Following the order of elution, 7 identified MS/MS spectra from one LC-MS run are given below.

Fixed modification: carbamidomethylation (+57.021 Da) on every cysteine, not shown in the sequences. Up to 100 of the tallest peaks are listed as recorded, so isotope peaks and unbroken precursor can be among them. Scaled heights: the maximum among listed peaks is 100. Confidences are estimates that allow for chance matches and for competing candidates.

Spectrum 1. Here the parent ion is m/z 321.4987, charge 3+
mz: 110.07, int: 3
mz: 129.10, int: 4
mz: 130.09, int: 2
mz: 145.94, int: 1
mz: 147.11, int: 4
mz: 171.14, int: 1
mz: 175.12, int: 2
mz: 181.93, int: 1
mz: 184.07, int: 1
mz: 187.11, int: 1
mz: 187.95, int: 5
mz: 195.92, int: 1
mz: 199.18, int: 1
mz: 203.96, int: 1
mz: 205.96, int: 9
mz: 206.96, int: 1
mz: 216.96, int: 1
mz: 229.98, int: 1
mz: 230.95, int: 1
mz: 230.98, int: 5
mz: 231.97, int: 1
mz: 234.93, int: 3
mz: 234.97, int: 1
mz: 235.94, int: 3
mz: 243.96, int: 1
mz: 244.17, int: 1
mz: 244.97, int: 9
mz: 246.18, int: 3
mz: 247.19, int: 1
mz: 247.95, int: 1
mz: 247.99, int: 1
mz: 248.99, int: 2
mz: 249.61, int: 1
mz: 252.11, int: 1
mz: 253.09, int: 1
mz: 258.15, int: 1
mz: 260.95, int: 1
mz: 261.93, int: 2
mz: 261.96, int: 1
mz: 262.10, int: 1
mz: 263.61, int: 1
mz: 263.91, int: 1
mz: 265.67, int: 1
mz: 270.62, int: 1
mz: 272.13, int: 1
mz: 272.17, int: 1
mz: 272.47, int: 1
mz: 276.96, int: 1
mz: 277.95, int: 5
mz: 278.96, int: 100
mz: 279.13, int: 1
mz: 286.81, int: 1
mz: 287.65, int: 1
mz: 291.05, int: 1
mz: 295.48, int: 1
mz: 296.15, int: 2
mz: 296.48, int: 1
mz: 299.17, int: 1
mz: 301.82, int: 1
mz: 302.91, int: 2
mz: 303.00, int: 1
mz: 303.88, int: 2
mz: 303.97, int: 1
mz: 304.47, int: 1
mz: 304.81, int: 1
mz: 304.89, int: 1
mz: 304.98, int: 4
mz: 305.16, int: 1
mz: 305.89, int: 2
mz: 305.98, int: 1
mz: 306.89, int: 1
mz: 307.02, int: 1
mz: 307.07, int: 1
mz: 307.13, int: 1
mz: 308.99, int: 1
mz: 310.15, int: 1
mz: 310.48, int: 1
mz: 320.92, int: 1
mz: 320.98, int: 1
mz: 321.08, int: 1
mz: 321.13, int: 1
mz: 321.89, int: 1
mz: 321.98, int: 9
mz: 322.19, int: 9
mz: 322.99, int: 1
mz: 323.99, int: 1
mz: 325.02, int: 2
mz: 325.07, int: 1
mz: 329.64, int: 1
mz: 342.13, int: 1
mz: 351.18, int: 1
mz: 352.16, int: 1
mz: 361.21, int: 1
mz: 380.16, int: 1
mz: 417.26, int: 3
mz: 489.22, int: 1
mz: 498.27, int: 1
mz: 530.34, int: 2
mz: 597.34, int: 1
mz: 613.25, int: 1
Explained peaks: [(147.11, "y1"), (246.18, "y2"), (361.21, "y3"), (498.27, "y4"), (597.34, "y5"), (299.17, "y5++"), (129.10, "y1-H2O"), (130.09, "y1-NH3"), (110.07, "Imm-H"), (247.19, "y2 13C")]
Best hit: NNHVHDVK (confidence 0.90)

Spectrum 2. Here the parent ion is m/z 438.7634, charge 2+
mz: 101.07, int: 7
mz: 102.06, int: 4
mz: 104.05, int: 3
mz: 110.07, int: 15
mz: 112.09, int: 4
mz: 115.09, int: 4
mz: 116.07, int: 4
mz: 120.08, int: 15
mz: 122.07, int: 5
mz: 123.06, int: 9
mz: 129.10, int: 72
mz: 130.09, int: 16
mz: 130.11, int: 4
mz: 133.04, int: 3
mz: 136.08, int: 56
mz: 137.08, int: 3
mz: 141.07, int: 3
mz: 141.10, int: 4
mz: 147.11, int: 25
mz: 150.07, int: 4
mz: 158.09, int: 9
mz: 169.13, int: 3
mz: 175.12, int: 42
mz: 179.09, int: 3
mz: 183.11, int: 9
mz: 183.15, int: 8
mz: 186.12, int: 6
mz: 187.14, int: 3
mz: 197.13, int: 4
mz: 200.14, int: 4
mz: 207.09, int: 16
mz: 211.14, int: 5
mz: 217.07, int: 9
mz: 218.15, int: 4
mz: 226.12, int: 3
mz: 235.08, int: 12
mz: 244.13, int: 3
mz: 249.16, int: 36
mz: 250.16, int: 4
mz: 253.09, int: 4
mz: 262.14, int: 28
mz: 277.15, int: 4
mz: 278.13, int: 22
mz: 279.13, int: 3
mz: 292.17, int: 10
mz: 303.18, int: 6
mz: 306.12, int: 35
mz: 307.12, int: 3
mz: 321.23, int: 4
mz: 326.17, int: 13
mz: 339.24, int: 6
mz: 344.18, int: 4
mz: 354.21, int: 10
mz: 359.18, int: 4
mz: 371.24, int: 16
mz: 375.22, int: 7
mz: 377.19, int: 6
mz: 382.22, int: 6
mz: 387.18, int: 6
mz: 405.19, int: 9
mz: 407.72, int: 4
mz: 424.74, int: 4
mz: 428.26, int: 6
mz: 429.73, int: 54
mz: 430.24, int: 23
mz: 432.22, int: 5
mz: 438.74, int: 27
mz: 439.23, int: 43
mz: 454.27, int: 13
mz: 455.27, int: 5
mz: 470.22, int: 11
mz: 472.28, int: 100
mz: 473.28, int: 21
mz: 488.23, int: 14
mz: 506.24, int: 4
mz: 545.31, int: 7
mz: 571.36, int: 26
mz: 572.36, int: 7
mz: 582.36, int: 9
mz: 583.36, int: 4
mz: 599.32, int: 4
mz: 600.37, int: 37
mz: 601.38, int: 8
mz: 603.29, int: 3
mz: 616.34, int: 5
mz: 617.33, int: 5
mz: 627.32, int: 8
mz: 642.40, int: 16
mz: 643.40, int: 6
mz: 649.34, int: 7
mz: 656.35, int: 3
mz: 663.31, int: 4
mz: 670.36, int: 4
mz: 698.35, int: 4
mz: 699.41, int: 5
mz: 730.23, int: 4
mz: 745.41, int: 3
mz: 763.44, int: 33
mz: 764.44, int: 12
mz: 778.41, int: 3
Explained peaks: [(147.11, "y1"), (262.14, "y2"), (375.22, "y3"), (472.28, "y4"), (600.37, "y5"), (763.44, "y6"), (382.22, "y6++"), (277.15, "b2"), (129.10, "y1-H2O"), (130.09, "y1-NH3"), (244.13, "y2-H2O"), (454.27, "y4-H2O"), (582.36, "y5-H2O"), (249.16, "a2"), (326.17, "int(PID)"), (339.24, "int(KPI)"), (136.08, "Imm-Y"), (130.11, "y1-H2O 13C"), (137.08, "Imm-Y 13C"), (250.16, "a2 13C"), (473.28, "y4 13C"), (601.38, "y5 13C"), (764.44, "y6 13C")]
Best hit: IYKPIDK (confidence 0.99)

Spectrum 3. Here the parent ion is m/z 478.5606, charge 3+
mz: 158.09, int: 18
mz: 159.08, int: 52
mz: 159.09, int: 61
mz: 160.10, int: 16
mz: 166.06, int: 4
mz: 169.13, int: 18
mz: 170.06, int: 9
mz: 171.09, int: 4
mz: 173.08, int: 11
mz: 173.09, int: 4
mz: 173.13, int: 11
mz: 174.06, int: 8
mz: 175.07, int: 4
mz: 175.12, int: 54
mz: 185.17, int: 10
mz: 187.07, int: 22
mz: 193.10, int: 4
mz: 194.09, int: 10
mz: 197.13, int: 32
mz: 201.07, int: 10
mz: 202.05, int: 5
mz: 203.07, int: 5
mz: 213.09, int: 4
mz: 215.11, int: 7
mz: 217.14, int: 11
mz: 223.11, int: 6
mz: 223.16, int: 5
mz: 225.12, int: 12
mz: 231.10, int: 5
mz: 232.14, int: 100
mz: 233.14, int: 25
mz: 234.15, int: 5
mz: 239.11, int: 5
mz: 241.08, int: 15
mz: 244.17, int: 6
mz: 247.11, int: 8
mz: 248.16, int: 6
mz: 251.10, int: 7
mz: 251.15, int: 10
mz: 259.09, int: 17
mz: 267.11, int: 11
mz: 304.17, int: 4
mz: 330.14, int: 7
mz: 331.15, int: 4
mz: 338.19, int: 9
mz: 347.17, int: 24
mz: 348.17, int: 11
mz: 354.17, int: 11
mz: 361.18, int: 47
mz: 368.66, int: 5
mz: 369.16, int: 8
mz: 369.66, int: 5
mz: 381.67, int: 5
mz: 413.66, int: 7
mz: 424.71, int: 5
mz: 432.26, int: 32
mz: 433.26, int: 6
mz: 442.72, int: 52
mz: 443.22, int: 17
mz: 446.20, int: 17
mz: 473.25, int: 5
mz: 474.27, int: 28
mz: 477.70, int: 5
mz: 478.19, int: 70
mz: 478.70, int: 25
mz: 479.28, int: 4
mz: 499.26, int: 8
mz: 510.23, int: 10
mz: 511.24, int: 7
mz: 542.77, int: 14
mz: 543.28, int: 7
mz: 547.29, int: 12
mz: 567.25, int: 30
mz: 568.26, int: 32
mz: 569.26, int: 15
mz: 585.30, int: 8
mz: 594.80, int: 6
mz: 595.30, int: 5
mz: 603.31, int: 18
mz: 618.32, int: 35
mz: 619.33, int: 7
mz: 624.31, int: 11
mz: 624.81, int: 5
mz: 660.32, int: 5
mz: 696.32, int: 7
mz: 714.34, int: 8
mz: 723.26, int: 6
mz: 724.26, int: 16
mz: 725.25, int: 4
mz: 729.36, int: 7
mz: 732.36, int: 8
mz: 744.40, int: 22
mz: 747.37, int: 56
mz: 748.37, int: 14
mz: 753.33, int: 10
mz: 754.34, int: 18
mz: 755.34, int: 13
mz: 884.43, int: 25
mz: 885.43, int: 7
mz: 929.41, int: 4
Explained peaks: [(175.12, "y1"), (432.26, "y4"), (547.29, "y5"), (618.32, "y6"), (747.37, "y7"), (884.43, "y8"), (442.72, "y8++"), (499.26, "y9++"), (542.77, "y10++"), (624.31, "y11++"), (187.07, "b2"), (158.09, "y1-NH3"), (729.36, "y7-H2O"), (159.08, "a2"), (338.19, "int(SLH)"), (433.26, "y4 13C"), (443.22, "y8++ 13C"), (543.28, "y10++ 13C"), (619.33, "y6 13C"), (624.81, "y11++ 13C"), (748.37, "y7 13C"), (885.43, "y8 13C")]
Best hit: GEYSLHEADGSIR (confidence 0.99)

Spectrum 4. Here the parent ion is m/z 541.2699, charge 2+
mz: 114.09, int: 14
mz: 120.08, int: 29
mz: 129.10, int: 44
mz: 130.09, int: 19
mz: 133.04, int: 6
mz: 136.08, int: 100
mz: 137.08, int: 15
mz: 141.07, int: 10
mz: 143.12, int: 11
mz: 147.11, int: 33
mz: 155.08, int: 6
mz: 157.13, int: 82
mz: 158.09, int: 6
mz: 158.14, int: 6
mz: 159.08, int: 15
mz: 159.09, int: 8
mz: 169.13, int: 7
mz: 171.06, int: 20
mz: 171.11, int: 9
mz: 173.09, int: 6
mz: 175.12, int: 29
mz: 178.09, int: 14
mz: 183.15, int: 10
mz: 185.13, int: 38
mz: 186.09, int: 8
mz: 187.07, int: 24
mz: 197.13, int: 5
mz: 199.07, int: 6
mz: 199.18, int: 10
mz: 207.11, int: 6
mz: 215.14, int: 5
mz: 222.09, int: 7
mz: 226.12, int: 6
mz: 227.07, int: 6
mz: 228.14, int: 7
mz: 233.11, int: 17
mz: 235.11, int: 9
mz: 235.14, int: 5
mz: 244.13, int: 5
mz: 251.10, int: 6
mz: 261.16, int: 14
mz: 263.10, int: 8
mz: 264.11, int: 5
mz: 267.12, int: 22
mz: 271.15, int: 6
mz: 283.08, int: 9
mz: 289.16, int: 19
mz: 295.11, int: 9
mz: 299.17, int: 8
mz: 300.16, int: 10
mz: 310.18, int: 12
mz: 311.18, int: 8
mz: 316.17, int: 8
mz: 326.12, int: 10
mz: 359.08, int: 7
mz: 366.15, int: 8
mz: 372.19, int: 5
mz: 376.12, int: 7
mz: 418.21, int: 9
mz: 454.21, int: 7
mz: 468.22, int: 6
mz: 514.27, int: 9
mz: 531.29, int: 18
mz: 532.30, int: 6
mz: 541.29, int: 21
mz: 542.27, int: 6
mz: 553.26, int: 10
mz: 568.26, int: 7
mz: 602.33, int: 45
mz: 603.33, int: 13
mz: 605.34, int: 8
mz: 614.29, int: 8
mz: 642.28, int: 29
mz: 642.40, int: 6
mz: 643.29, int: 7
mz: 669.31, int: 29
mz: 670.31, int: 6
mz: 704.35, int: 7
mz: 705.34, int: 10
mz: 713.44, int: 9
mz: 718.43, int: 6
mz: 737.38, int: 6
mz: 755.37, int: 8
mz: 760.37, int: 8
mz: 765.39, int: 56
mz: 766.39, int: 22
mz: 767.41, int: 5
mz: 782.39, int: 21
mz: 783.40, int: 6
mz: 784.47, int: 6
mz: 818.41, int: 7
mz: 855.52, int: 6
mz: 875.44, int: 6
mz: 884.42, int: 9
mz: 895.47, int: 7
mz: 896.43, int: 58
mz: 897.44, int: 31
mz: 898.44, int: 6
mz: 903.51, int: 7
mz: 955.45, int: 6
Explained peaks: [(147.11, "y1"), (454.21, "y3"), (568.26, "y4"), (669.31, "y5"), (782.39, "y6"), (895.47, "y7"), (187.07, "b2"), (300.16, "b3"), (129.10, "y1-H2O"), (130.09, "y1-NH3"), (159.08, "a2"), (120.08, "Imm-F"), (133.04, "Imm-C(cam)"), (670.31, "y5 13C"), (783.40, "y6 13C")]
Best hit: GELLTNCFK (confidence 0.99)

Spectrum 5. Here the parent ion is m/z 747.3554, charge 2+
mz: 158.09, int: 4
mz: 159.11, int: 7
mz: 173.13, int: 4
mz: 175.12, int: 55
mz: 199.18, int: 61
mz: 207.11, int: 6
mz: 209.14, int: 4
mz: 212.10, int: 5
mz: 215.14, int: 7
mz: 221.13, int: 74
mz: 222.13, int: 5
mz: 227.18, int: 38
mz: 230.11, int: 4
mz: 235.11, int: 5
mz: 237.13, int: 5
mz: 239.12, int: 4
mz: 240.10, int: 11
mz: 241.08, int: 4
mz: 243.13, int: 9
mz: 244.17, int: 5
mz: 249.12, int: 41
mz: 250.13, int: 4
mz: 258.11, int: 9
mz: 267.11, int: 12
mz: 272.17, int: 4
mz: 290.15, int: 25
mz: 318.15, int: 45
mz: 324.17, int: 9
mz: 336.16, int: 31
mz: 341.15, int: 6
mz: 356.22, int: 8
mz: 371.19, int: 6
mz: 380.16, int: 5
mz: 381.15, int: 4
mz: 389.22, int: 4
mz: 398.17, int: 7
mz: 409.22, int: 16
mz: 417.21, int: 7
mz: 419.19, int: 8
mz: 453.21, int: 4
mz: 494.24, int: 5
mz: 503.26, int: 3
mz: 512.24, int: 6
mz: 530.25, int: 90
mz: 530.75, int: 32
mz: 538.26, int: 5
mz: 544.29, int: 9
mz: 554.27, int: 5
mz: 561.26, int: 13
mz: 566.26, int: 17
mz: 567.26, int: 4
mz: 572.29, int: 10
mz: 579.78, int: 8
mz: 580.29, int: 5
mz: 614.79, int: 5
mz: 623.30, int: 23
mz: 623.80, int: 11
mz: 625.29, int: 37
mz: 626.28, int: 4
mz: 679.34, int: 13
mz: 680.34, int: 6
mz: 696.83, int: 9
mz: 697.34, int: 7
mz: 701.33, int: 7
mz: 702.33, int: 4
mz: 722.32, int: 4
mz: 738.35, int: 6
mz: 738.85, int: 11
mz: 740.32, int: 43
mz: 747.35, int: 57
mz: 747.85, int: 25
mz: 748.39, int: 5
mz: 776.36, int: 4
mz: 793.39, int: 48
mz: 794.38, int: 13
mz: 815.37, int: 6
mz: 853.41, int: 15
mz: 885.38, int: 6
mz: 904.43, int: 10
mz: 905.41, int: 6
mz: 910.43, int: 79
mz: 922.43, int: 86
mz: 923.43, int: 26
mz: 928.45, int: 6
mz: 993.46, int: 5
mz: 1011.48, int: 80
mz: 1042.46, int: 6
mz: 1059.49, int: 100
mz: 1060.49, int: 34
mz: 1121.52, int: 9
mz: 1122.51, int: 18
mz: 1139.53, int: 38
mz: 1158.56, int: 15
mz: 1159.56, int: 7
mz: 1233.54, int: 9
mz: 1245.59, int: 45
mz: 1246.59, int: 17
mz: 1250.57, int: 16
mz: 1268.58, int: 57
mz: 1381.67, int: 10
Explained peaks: [(175.12, "y1"), (290.15, "y2"), (419.19, "y3"), (566.26, "y4"), (679.34, "y5"), (793.39, "y6"), (922.43, "y7"), (1059.49, "y8"), (530.25, "y8++"), (1158.56, "y9"), (579.78, "y9++"), (1245.59, "y10"), (623.30, "y10++"), (696.83, "y11++"), (249.12, "b2"), (336.16, "b3"), (572.29, "b5"), (701.33, "b6"), (815.37, "b7"), (928.45, "b8"), (538.26, "b9++"), (158.09, "y1-NH3"), (776.36, "y6-NH3"), (905.41, "y7-NH3"), (1042.46, "y8-NH3"), (614.79, "y10-NH3++"), (318.15, "b3-H2O"), (417.21, "b4-H2O"), (554.27, "b5-H2O"), (221.13, "a2"), (544.29, "a5"), (738.35, "p-H2O++"), (747.35, "p++"), (207.11, "int(FS-CO)"), (209.14, "int(VH-CO)"), (235.11, "int(FS)"), (237.13, "int(VH)"), (239.12, "int(HE-CO)"), (267.11, "int(HE)"), (324.17, "int(SVH)"), (453.21, "int(SVHE)"), (494.24, "int(HENL)"), (222.13, "a2 13C"), (250.13, "b2 13C"), (530.75, "y8++ 13C"), (567.26, "y4 13C"), (580.29, "y9++ 13C"), (623.80, "y10++ 13C"), (680.34, "y5 13C"), (697.34, "y11++ 13C"), (738.85, "p-H2O++ 13C"), (747.85, "p++ 13C"), (794.38, "y6 13C"), (923.43, "y7 13C"), (1060.49, "y8 13C"), (1159.56, "y9 13C"), (1246.59, "y10 13C")]
Best hit: TFSVHENLFEDR (confidence 0.99)
Looks chimeric with: ILEQTGLDSESFR, 2+, precursor 747.88. Ions: b2 227.18, b3 356.22, y3 409.22, y5 625.29, y6 740.32, y7 853.41, y8 910.43, y9 1011.48, y10 1139.53, y11 1268.58, y12 1381.67

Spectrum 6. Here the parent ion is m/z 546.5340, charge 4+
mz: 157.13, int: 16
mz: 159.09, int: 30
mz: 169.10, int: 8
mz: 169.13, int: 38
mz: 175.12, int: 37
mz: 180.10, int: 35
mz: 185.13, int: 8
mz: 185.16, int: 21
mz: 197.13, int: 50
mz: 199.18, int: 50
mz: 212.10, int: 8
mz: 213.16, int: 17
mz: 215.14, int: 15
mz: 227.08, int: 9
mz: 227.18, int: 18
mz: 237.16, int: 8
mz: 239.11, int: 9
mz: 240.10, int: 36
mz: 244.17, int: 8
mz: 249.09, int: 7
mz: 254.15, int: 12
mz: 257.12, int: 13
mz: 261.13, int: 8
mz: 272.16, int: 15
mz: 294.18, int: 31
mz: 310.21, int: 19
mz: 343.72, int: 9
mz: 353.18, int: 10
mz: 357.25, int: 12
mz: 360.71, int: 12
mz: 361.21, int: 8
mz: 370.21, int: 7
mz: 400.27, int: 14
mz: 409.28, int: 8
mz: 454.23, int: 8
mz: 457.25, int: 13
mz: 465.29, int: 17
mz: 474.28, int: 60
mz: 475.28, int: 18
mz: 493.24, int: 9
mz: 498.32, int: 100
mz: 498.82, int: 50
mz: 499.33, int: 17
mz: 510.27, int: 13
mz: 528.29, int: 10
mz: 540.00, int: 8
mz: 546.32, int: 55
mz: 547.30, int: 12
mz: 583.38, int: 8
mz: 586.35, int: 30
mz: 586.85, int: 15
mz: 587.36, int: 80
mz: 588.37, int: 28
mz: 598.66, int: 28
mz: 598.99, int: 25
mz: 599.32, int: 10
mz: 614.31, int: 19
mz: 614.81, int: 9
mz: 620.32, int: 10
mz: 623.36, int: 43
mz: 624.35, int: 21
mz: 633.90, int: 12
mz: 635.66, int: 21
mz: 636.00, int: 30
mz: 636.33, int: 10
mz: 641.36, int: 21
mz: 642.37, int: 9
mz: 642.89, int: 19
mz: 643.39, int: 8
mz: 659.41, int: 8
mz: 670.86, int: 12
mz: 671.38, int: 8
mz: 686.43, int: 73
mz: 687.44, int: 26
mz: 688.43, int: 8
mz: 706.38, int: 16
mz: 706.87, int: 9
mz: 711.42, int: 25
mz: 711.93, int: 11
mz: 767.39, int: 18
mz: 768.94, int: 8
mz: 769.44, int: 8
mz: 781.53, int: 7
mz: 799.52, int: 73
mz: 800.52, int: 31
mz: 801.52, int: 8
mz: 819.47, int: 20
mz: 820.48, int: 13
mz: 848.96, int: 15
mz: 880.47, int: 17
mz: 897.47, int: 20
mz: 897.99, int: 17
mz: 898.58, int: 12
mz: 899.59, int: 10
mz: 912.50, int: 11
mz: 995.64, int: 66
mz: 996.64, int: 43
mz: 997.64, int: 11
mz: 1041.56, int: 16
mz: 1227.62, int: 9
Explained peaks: [(175.12, "y1"), (688.43, "y5"), (465.29, "y7++"), (586.35, "y9++"), (642.89, "y10++"), (711.42, "y11++"), (768.94, "y12++"), (848.96, "y13++"), (897.47, "y14++"), (598.66, "y14+++"), (261.13, "b2"), (633.90, "y10-H2O++"), (197.13, "b2-CH4SO"), (586.85, "y9++ 13C"), (598.99, "y14+++ 13C"), (599.32, "y14+++ 13C2"), (643.39, "y10++ 13C"), (711.93, "y11++ 13C"), (769.44, "y12++ 13C")]
Best hit: LM(+15.99)EPCDHILEIQFPLRR (confidence 0.90)
Looks chimeric with: QQLTGIPVLVLGNKR, 3+, precursor 546.00. Ions: b2 257.12, b3 370.21, y4 474.28, y5 587.36, b6 641.36, y6 686.43, y7 799.52, y8 898.58, y9 995.64

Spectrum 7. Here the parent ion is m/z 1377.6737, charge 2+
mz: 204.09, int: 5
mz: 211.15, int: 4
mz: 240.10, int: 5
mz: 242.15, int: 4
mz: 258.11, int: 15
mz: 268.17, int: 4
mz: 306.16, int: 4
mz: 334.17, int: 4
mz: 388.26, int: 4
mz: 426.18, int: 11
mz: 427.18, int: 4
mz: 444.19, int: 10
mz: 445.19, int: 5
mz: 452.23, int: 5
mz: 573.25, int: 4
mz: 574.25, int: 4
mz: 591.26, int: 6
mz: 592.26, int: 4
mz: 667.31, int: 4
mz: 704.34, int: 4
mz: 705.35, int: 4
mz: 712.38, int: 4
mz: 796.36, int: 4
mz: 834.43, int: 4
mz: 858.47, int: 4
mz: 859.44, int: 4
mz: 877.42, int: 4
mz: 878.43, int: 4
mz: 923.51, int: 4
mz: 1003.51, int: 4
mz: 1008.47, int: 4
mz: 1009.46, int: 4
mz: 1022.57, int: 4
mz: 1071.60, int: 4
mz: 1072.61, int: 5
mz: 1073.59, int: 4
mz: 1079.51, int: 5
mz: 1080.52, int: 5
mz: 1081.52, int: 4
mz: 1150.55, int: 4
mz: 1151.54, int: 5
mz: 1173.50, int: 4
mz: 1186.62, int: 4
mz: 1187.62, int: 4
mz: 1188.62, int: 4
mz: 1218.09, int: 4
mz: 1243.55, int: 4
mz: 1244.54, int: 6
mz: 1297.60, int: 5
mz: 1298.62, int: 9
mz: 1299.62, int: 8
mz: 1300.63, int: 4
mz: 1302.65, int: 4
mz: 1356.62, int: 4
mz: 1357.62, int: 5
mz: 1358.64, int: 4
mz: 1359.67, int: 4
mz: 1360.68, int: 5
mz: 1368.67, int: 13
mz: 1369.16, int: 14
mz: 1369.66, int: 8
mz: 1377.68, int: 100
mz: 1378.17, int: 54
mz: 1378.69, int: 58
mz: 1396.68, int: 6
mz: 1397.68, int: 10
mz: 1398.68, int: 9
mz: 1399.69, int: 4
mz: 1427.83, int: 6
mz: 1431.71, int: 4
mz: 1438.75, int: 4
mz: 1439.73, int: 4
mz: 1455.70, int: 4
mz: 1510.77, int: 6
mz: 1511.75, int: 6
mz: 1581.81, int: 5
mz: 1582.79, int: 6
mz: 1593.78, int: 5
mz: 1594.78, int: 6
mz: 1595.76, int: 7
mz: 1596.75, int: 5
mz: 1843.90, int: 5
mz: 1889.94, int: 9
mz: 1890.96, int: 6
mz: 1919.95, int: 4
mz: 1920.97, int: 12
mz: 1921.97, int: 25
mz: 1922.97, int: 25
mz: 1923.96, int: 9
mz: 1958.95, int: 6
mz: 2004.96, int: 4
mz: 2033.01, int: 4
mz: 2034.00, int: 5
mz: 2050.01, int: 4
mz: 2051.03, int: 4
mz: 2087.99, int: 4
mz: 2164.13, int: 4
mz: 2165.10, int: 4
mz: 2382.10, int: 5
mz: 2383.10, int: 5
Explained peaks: [(452.23, "y3"), (712.38, "y5"), (859.44, "y6"), (1071.60, "y8"), (1186.62, "y9"), (258.11, "b2"), (444.19, "b3"), (591.26, "b4"), (240.10, "b2-H2O"), (426.18, "b3-H2O"), (573.25, "b4-H2O"), (1368.67, "p-H2O++"), (427.18, "b3-H2O 13C"), (445.19, "b3 13C"), (592.26, "b4 13C"), (1187.62, "y9 13C"), (1188.62, "y9 13C2")]
Best hit: EQWFFQPAKYENDVLFFIYNR (confidence 0.99)

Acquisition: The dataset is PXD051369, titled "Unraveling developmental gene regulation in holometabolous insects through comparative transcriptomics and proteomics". This one is from Bombyx mori. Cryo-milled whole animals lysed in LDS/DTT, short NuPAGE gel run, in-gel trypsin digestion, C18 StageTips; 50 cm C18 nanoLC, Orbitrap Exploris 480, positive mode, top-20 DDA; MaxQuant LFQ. Conditions of this sample: material: whole animal; time: pupa, day 3 post-pupation; stage: pupa. Digestion was done with trypsin. Recorded with HCD fragmentation (instrument: Orbitrap Exploris 480).